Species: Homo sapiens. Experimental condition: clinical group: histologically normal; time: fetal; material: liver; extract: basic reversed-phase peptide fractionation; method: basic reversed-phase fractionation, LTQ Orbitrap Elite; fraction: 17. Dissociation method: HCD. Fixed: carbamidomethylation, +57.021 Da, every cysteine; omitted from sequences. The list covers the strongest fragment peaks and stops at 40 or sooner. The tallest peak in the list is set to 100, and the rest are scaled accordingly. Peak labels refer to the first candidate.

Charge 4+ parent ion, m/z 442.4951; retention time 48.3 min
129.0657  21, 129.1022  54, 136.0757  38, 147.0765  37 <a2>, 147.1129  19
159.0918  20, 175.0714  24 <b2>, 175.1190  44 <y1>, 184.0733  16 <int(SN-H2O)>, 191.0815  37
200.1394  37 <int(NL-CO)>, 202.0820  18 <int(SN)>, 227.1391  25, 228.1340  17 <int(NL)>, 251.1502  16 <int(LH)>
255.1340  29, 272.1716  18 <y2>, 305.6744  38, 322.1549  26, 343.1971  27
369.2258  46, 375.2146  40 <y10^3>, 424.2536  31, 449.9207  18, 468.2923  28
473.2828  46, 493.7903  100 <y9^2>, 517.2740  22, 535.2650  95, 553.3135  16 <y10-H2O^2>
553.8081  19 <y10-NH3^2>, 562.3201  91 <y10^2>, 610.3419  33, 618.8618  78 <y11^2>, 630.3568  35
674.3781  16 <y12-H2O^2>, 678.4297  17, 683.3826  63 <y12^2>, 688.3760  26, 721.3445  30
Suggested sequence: SSNLELHSLSTGRLPR [probable, 90%]
Elemental formula: C74H127N25O25
Monoisotopic mass: 1765.9435 Da
Species: Homo sapiens